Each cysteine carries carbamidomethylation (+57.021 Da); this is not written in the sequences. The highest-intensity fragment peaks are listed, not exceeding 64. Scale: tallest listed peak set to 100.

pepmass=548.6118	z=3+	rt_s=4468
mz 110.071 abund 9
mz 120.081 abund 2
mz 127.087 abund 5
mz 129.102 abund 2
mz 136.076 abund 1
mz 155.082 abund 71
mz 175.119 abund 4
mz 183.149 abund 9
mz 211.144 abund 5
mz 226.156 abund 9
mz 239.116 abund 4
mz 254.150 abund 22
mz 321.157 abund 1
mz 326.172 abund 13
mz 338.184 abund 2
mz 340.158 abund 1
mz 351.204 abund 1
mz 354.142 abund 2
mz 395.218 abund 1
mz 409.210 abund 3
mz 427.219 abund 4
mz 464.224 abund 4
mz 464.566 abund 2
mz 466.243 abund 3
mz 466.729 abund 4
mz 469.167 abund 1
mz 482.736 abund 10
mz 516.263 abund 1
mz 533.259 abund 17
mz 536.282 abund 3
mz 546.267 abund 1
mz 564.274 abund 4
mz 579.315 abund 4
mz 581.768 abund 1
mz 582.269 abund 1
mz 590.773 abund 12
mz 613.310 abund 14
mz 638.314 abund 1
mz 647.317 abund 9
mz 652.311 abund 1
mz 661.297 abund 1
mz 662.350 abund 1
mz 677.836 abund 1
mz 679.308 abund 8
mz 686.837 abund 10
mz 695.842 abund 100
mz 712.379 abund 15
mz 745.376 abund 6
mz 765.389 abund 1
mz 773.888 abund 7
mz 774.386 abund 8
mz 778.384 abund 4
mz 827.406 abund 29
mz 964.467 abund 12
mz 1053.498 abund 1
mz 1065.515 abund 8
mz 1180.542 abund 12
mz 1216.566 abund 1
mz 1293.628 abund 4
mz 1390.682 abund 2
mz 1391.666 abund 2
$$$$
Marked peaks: 175.119 is y1; 338.184 is y2; 466.243 is y3; 613.310 is y4; 712.379 is y5; 827.406 is y6; 964.467 is y7; 482.736 is y7²⁺; 1065.515 is y8; 533.259 is y8²⁺; 1180.542 is y9; 590.773 is y9²⁺; 1293.628 is y10; 647.317 is y10²⁺; 1390.682 is y11; 695.842 is y11²⁺; 745.376 is y12²⁺; 773.888 is y13²⁺; 155.082 is b2; 254.150 is b3; 351.204 is b4; 579.315 is b6; 466.729 is b9²⁺; 516.263 is b10²⁺; 321.157 is y2-NH3; 581.768 is y9-H2O²⁺; 638.314 is y10-H2O²⁺; 686.837 is y11-H2O²⁺; 662.350 is b7-H2O; 127.087 is a2; 226.156 is a3; 183.149 is int(PL-CO); 211.144 is int(PL); 239.116 is int(TH); 326.172 is int(PLD); 354.142 is int(DTH); 427.219 is int(PLDT); 469.167 is int(DTHD); 679.308 is int(PLDTHD); 110.071 is immonium H; 120.081 is immonium F; 136.076 is immonium Y; 582.269 is y9-H2O²⁺ isotope; 774.386 is y13²⁺ isotope
Ranking:
1. PGVPLDTHDVFQYR, almost certain
Modified residues: none
Calculated monoisotopic mass: 1642.8104 Da
Mass error: +2.0 ppm
Matched intensity: 93%
Backbone bonds with an ion: 13 of 13
Protein: Matrix metalloproteinase-9 (MMP9, P14780)
Residues: 655-668
Observed mass: 1642.814 Da
Order taken from the database: none

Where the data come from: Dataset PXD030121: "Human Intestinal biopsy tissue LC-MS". The biological material was derived from Homo sapiens. Proteomic analysis of colon biopsy tissue from ulcerative colitis patients, comparing responders and non-responders to infliximab, and severe versus mild disease without infliximab history. The aim is to identify candidate drug targets and predictors of non-response to infliximab. Recorded for this sample: material: colon biopsy tissue; clinical group: severe ulcerative colitis; treatment: none (no infliximab history). The proteins underwent trypsin digestion. Run on Orbitrap Exploris 480, fragmented with HCD.